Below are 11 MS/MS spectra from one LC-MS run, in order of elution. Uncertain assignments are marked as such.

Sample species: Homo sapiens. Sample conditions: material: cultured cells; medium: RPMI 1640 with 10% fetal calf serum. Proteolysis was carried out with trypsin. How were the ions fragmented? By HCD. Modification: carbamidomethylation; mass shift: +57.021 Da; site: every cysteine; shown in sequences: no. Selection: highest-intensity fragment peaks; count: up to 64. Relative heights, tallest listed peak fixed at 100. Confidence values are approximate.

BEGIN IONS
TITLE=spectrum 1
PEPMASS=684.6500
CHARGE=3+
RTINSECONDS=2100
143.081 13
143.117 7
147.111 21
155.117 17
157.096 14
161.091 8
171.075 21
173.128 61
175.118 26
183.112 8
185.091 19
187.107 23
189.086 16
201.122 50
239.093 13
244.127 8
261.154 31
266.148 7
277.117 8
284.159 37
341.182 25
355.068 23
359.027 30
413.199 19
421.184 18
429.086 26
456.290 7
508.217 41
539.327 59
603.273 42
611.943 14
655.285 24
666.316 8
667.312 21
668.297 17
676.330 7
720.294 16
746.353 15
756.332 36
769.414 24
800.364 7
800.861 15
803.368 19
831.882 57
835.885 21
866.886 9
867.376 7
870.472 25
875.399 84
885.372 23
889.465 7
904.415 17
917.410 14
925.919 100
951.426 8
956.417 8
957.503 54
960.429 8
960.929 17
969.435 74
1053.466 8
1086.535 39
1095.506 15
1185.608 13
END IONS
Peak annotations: y1 +K at 147.111, y2 +N at 261.154, y3 +C at 421.184, y4 +S at 508.217, y5 +F at 655.285, y6 +T at 756.332, y7 +E at 885.372, y8 +A at 956.417, y12^2 at 668.297, y13^2 +R at 746.353, y14^2 +N at 803.368, y15^2 +G at 831.882, y16^2 +S at 875.399, y17^2 +T at 925.919, y18^2 +S at 969.435, b2 +LS at 201.122, y2-17 at 244.127, y16-17^2 at 866.886, y17-17^2 at 917.410, y18-18^2 at 960.429, y18-17^2 at 960.929, b2-18 at 183.112, b3-18 at 284.159, a2 at 173.128, ST-28 internal at 161.091, ST-18 internal at 171.075, ST internal at 189.086, PPA internal at 266.148
Interpretation: LSTSGNRPPANAETFSCNK with an M+1 precursor
Reliability: 90%
Share of listed intensity explained: 54%

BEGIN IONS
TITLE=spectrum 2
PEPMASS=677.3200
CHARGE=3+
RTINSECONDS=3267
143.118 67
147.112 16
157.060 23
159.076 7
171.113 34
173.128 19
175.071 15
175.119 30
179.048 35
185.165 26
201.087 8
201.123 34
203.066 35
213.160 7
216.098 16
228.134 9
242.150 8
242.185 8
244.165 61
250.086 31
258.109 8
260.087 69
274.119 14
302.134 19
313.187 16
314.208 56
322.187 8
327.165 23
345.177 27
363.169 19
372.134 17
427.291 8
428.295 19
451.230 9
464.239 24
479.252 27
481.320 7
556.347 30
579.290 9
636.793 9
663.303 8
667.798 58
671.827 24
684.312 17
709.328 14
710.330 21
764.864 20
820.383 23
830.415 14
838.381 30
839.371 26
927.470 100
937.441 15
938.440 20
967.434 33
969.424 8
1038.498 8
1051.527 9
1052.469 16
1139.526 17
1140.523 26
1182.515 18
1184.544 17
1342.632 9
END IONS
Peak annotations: y1 +K at 147.112, y2 +P at 244.165, y5 +PSK at 556.347, y7 +CN at 830.415, y8 +P at 927.470, y8^2 at 464.239, y12 at 1342.632, y12^2 at 671.827, y13^2 +W at 764.864, b2 +SD at 203.066, b3 +G at 260.087, y9-17 at 1038.498, y14-17^2 at 820.383, b11-17 at 1182.515, a2 at 175.071, PSK internal at 313.187, PCN internal at 372.134, PCNPSK internal at 684.312
Interpretation: SDGLQWSAEQPCNPSKPK with an M+1 precursor
Reliability: 90%
Share of listed intensity explained: 35%

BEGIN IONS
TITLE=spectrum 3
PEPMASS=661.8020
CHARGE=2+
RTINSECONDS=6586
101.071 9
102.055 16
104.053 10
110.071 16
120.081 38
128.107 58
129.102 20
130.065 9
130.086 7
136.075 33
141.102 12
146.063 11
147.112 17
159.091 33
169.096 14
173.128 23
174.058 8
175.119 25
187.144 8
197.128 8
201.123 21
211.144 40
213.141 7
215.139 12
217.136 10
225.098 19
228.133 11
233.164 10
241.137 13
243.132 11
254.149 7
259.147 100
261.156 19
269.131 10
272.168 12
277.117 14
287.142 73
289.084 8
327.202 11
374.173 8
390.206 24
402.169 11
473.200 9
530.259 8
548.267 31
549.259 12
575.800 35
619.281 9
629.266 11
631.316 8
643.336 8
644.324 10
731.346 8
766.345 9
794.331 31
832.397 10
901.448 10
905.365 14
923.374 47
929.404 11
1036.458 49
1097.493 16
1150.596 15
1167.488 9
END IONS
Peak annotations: y1 +K at 147.112, y2 +N at 261.156, y5 +GTE at 548.267, y7 +MD at 794.331, y8 +E at 923.374, y9 +I at 1036.458, y10 +M at 1167.488, b2 +[Acetyl]-LM at 287.142, y1-18 at 129.102, y1-17 at 130.086, y5-18 at 530.259, y8-18 at 905.365, b2-18 at 269.131, a1 at 128.107, a2 at 259.147, IE-28 internal at 215.139, IE internal at 243.132, MIE internal at 374.173, imm(E) at 102.055, imm(M) at 104.053
Interpretation: [Acetyl]-LMIEMDGTENK
Reliability: 99%
Share of listed intensity explained: 46%

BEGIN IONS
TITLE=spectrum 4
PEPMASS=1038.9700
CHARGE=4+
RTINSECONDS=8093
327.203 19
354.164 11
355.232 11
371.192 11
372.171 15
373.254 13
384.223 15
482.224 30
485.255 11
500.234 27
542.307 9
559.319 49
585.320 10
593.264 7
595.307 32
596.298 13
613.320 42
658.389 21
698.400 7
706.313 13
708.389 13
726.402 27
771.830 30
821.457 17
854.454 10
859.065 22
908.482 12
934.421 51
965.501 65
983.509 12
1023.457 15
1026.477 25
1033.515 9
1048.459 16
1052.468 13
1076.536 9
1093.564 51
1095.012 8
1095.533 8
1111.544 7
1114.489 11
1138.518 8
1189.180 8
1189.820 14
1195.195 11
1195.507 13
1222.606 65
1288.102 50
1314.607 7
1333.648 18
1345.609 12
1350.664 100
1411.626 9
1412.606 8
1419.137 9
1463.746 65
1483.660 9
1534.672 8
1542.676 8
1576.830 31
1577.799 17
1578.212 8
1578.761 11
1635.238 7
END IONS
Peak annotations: y9 at 934.421, y10 +N at 1048.459, y11^2 +H at 593.264, y13 +PE at 1411.626, y13^2 at 706.313, y14 +M at 1542.676, y14^2 at 771.830, y19^2 at 1026.477, y20^2 +H at 1095.012, y21^2 +S at 1138.518, y24^2 +PTT at 1288.102, y24^3 at 859.065, y25^2 +D at 1345.609, y26^2 +F at 1419.137, y27^2 +E at 1483.660, b3 +NVL at 327.203, b4 +G at 384.223
Interpretation: NVLGWQDANSTEFDPTTSHPVVVDMPEHNPGQMGGTMR with an M+1 precursor
Reliability: 60%
Alternative assignments: NVLGWQDAN[Deamidated]STEFDPTTSHPVVVDMPEHNPGQMGGTMR [15%]; NVLGWQ[Deamidated]DANSTEFDPTTSHPVVVDMPEHNPGQMGGTMR [10%]

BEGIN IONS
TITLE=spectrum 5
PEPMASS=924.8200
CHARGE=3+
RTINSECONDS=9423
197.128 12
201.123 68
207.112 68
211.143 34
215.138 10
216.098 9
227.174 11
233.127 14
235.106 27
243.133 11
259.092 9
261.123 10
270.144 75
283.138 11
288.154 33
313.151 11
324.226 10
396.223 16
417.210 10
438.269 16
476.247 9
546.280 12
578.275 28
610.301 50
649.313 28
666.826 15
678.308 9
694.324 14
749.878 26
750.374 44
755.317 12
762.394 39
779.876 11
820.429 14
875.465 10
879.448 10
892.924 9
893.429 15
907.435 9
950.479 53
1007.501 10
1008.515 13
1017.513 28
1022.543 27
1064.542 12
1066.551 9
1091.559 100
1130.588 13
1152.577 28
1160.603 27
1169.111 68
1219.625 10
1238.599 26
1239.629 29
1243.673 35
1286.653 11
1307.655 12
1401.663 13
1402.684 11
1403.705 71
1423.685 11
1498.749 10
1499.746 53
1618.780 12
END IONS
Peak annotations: y6 at 610.301, y8 +PL at 820.429, y11 +PSS at 1091.559, y11^2 at 546.280, y12 +Q at 1219.625, y14 +PS at 1403.705, y16 +SQ at 1618.780, y19^2 +PAL at 950.479, y20^2 +N at 1007.501, y23^2 +PIL at 1169.111, b2 +SL at 201.123, b3 +S at 288.154, y18-17^2 at 893.429, y23-17^2 at 1160.603, b3-18 at 270.144, b4-18 at 417.210, SF-28 internal at 207.112, PI internal at 211.143, SQ internal at 216.098, IL internal at 227.174, SF internal at 235.106, NPA internal at 283.138, SQP internal at 313.151, PIL internal at 324.226, LNPA internal at 396.223, PILN internal at 438.269
Interpretation: SLSFPILNPALSQPSQPSSPLPGSHGR with an M+1 precursor
Reliability: 90%
Share of listed intensity explained: 55%

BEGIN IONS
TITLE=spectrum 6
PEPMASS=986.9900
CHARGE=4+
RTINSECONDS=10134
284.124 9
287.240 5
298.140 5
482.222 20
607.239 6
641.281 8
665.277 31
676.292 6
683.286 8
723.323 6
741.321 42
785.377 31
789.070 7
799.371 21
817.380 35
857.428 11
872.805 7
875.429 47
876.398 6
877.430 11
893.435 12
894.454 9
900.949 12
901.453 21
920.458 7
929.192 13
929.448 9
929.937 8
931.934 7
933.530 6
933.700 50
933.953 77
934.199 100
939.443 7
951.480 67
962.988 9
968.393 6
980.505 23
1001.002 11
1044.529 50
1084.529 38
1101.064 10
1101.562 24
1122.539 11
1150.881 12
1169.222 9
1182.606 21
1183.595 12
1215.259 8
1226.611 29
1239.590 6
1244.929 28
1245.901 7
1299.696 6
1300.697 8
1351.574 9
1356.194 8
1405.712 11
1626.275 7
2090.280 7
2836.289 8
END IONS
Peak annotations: y7 at 785.377, y10 +SHL at 1122.539, y15^2 at 857.428, y16^2 +S at 900.949, y18^2 +SL at 1001.002, y19^2 +S at 1044.529, y20^2 +L at 1101.064, y21^2 +Y at 1182.606, y33^3 at 1169.222, y35^4 +PE at 933.700, y16^2+i at 901.453, y35^4+i at 933.953, y35^4+2i at 934.199, y20^2+i at 1101.562
Interpretation: LVPEGPTPDSSEGNLSYLSSLSHLNNLSHLTTSSSFR with an M+1 precursor
Reliability: 75%
Alternative assignments: LVPEGPTPDSSEGN[Deamidated]LSYLSSLSHLNNLSHLTTSSSFR [10%]
The extra dalton could be deamidation or an isotope peak.

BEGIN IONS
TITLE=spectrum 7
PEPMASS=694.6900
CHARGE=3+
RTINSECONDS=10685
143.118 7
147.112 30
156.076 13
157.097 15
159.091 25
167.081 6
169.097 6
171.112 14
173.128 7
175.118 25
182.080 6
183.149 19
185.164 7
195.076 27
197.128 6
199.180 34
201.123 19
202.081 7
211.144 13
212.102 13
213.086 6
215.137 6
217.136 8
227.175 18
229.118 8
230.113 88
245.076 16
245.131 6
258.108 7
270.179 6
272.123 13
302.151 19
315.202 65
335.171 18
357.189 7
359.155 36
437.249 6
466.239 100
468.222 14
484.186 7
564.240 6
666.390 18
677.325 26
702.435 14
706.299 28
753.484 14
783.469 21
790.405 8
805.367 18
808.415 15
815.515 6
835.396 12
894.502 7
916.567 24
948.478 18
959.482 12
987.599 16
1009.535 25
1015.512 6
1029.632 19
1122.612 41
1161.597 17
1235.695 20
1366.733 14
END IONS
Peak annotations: y1 +K at 147.112, y3 +PA at 315.202, y6 +HTI at 666.390, y8 +EV at 894.502, y9 +D at 1009.535, y10 +L at 1122.612, y11 +I at 1235.695, y12 +M at 1366.733, b2 +TQ at 230.113, b3 +E at 359.155, y2-17 at 201.123, b2-18 at 212.102, b2-17 at 213.086, GLM internal at 302.151, WGL internal at 357.189, imm(W) at 159.091
Interpretation: TQEWGLMILDEVHTIPAK with an M+1 precursor
Reliability: 90%
Share of listed intensity explained: 38%

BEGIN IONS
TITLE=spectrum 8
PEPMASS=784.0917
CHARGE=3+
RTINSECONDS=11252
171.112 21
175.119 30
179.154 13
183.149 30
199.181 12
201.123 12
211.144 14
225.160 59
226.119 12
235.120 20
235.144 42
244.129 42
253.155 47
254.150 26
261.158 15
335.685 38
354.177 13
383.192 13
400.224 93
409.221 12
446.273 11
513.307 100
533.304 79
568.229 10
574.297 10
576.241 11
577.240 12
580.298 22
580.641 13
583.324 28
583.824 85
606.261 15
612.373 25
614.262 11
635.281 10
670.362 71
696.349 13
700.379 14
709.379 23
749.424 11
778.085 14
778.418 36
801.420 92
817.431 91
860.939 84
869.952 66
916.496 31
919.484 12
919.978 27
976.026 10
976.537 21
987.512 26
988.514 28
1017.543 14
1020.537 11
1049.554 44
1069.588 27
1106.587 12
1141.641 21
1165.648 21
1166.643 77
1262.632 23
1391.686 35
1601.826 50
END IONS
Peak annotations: y1 +R at 175.119, y4 +LAS at 446.273, y5 +S at 533.304, y6 +H at 670.362, y6^2 at 335.685, y7 +F at 817.431, y7^2 at 409.221, y8 +V at 916.496, y9 +T at 1017.543, y12 +GST at 1262.632, y13 +E at 1391.686, y13^2 at 696.349, y15 +PI at 1601.826, y15^2 at 801.420, y16^2 +H at 869.952, y17^2 +V at 919.484, y18^2 +L at 976.026, y19^2 +F at 1049.554, b2 +[Acetyl]-PL at 253.155, b3 +F at 400.224, b4 +L at 513.307, b5 +V at 612.373, b6 +H at 749.424, y16-18^2 at 860.939, b2-18 at 235.144, a2 at 225.160, prec-18^3 at 778.085, prec-17^3 at 778.418, PI-28 internal at 183.149, TV internal at 201.123, PI internal at 211.144, HP internal at 235.120, LF internal at 261.158
Interpretation: [Acetyl]-PLFLVHPIEGSTTVFHSLASR
Reliability: 99%
Share of listed intensity explained: 66%

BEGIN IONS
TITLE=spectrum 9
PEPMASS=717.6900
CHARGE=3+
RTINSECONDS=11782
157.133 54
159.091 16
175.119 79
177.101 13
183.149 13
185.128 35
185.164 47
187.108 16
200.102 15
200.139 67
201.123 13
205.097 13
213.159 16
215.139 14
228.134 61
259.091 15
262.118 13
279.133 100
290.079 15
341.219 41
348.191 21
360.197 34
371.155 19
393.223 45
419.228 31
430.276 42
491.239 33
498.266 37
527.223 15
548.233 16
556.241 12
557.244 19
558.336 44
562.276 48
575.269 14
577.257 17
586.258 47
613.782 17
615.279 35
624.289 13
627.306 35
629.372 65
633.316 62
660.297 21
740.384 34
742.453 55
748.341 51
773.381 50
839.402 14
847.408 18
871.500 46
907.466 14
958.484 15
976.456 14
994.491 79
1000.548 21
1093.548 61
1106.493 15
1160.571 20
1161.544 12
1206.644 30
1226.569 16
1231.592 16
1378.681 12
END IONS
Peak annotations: y1 +R at 175.119, y4 +AAL at 430.276, y5 +Q at 558.336, y6 +A at 629.372, y7 +L at 742.453, y8 +E at 871.500, y9 +E at 1000.548, y10 +C at 1160.571, y12 +FA at 1378.681, b4 at 371.155, b7 +AFA at 660.297, b8 +L at 773.381, a3 at 228.134
Interpretation: PTGDAFALFACEELAQAALR
Reliability: 99%
Share of listed intensity explained: 27%

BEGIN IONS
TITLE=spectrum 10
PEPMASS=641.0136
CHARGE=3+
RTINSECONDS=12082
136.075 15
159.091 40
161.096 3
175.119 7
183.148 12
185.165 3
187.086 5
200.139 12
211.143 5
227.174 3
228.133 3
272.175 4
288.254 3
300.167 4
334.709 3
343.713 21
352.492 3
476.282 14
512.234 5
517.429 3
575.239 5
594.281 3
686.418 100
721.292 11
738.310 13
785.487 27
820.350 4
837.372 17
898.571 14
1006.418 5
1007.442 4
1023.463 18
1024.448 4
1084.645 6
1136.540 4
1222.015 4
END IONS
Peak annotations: y1 +R at 175.119, y4 +TSI at 476.282, y6 +PI at 686.418, y6^2 at 343.713, y7 +V at 785.487, y8 +I at 898.571, y9 +W at 1084.645, b6 at 738.310, b7 +V at 837.372, b8 +W at 1023.463, b9 +I at 1136.540, y6-18^2 at 334.709, b7-17 at 820.350, PI-28 internal at 183.148, PI internal at 211.143, imm(Y) at 136.075, imm(W) at 159.091
Interpretation: PSEFNYVWIVPITSIR
Reliability: 99%
Share of listed intensity explained: 79%

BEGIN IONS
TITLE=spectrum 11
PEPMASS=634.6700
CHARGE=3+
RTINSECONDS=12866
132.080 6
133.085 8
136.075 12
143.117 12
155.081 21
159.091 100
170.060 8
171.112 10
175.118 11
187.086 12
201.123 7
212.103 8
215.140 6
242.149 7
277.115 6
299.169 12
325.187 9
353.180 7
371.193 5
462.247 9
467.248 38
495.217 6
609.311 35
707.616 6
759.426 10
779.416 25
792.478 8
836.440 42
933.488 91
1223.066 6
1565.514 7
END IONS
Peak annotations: y1 +R at 175.118, y3 +WT at 462.247, y4 +F at 609.311, y6 +GL at 779.416, y7 +G at 836.440, y8 +P at 933.488, y8^2 at 467.248, b2 +AV at 171.112, b3 +Q at 299.169, a2 at 143.117, PG internal at 155.081, PGG internal at 212.103, QL internal at 242.149, PGGL internal at 325.187, QLQ[Deamidated] internal at 371.193, imm(W) at 159.091
Interpretation: AVQLQ[Deamidated]ELWPGGLFWTR
Reliability: 65%
Alternative assignments: AVQLQELWPGGLFWTR with an M+1 precursor [30%]
The extra dalton could be deamidation or an isotope peak.